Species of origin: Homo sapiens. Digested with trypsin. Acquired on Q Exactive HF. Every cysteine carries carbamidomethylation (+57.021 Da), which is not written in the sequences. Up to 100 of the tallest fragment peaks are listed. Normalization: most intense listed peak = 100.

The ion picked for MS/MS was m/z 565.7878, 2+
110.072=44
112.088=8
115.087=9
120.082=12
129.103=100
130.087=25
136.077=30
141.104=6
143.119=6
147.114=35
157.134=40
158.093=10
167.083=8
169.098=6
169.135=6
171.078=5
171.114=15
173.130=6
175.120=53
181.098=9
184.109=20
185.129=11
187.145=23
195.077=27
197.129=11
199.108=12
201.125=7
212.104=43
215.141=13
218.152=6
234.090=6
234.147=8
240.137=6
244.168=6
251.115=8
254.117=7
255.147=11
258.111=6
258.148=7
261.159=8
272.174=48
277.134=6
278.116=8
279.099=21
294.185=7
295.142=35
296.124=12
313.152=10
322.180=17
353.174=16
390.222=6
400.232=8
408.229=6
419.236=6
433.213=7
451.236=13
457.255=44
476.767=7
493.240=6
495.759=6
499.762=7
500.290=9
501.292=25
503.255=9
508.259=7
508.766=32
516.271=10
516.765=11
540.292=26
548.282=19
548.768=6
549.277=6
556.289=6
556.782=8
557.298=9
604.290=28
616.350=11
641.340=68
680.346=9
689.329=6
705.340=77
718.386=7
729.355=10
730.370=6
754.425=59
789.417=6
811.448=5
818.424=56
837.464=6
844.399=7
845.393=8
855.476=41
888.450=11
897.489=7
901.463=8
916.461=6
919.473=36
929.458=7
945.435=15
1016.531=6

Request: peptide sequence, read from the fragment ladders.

The precursor at m/z 565.7878 with charge 2+ has a neutral mass of 1129.561 Da.

y-ion series, C-terminus onward, starting at 19.018 (water plus a proton):
y1 175.120: +156.102 = R
y2 272.174: +97.054 = P
y3 400.232: +128.058 = Q
y4 457.255: +57.023 = G
y5 604.290: +147.035 = M(+15.99)
y6 705.340: +101.050 = T
y7 818.424: +113.084 = L/I
y8 919.473: +101.049 = T
y9 1016.531: +97.058 = P
From the end of the y ladder to the whole peptide (MH+): 114.04 = N

b-ion ladder, read starting at the N-terminus, from a single proton (1.007):
b2 212.104: +211.097 = a gap, perhaps N + P
b3 313.152: +101.048 = T

This spectrum was matched to NPTLTM(ox)GQPR, which has a computed mass of 1129.555 Da. The steps do not tell L from I, so the letters chosen there are not shown by the ladders.

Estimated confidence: 99%
What each peak is: 175.120 y1, 272.174 y2, 400.232 y3, 457.255 y4, 604.290 y5, 705.340 y6, 353.174 y6++, 818.424 y7, 919.473 y8, 1016.531 y9, 508.766 y9++, 212.104 b2, 313.152 b3, 158.093 y1-NH3, 255.147 y2-NH3, 540.292 y5-CH4SO, 641.340 y6-CH4SO, 754.425 y7-CH4SO, 855.476 y8-CH4SO, 901.463 y8-H2O, 451.236 y8-H2O++, 476.767 y9-CH4SO++, 499.762 y9-H2O++, 195.077 b2-NH3, 295.142 b3-H2O, 296.124 b3-NH3, 408.229 b4-H2O, 184.109 a2, 556.782 p-H2O++, 112.088 immonium R-NH3